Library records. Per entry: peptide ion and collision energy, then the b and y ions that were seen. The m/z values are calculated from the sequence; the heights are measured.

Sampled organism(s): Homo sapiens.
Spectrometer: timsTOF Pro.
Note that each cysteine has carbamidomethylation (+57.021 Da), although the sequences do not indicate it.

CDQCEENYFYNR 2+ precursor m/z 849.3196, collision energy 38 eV
289.162 44 y2
404.123 98 b3
452.225 89 y3
564.154 67 b4
599.294 100 y4
762.357 58 y5
822.239 71 b6
876.400 49 y6
936.282 60 b7
1005.442 36 y7
1099.346 37 b8
1134.485 54 y8
1294.516 44 y9
1422.574 51 y10

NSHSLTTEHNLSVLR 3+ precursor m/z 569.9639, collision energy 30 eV
339.141 57 b3
387.271 60 y3
419.748 42 y7++
426.173 32 b4
474.303 31 y4
539.257 62 b5
587.388 68 y5
641.859 62 y11++
685.375 47 y12++
701.430 100 y6
797.421 54 y14++
838.489 39 y7
870.395 32 b8
1007.454 58 b9

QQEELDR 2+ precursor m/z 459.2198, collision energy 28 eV
257.124 57 b2
290.146 48 y2
403.230 97 y3
532.273 92 y4
661.315 100 y5
789.374 71 y6

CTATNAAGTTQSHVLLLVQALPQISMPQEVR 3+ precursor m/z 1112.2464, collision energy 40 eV
592.808 69 y10++
759.382 33 y6
846.414 45 y7
919.975 34 b18++
959.498 35 y8
984.004 68 b19++
1019.523 48 b20++
1076.065 100 b21++
1184.609 5 y10

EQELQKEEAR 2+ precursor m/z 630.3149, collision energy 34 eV
246.156 71 y2
258.108 63 b2
375.199 40 y3
387.151 49 b3
504.241 51 y4
632.336 65 y5
756.389 35 b6
760.395 100 y6
873.479 29 y7
1002.521 87 y8

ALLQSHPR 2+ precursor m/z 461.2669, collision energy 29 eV
272.172 38 y2
409.231 15 y3
496.263 60 y4
624.321 91 y5
737.405 100 y6
850.489 16 y7

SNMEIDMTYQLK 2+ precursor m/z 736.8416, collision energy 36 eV
202.082 73 b2
388.255 51 y3
462.165 27 b4
551.319 23 y4
575.249 39 b5
652.366 39 y5
783.407 38 y6
898.434 100 y7
1011.518 29 y8
1140.561 9 y9
1271.601 23 y10

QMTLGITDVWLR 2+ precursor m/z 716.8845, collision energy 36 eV
361.154 87 b3
573.351 88 y4
688.378 79 y5
789.425 79 y6
959.531 64 y8
1072.615 100 y9